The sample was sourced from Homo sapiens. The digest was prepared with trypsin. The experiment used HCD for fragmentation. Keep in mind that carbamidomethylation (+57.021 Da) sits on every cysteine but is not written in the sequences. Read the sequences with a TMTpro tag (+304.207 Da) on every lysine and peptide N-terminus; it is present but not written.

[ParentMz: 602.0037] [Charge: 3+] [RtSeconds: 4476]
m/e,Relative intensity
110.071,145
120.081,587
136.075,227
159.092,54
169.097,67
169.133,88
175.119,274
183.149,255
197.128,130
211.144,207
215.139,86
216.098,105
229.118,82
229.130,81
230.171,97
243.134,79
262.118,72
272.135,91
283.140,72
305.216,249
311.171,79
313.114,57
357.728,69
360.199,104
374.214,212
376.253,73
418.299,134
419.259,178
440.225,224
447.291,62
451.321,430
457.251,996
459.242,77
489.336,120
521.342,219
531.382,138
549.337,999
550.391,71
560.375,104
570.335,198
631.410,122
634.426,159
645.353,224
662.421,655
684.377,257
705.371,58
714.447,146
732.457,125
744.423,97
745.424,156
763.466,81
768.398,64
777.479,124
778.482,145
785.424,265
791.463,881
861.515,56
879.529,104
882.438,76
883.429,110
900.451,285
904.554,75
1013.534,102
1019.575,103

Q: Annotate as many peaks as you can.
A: {"immonium F": 120.081, "int(PA)": 169.097, "y1": 175.119, "int(LP-CO)": 183.149, "int(LP)": 211.144, "int(LE-CO)": 215.139, "int(TN)": 216.098, "int(LD)": 229.118, "y4²⁺": 229.130, "int(LE)": 243.134, "y2-NH3": 272.135, "int(PAN)": 283.140, "cleaved tag": 305.216, "y3": 360.199, "y4-NH3": 440.225, "y4": 457.251, "a2": 521.342, "b2": 549.337, "y5": 570.335, "a3": 634.426, "b3": 662.421, "y6": 684.377, "a4": 763.466, "y7-NH3": 768.398, "y7": 785.424, "b4": 791.463, "y8-H2O": 882.438, "y8-NH3": 883.429, "y8": 900.451, "b5": 904.554, "y9": 1013.534, "b6": 1019.575}

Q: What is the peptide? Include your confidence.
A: PFLELDTNLPANR
ID confidence: firm
Probable co-eluting peptide: AAIATFYVNVK, 3+, precursor 602.37. Ions: b2 447.291, y1 451.321, y2 550.391, b3 560.375, b4 631.410, b5 732.457, b6 879.529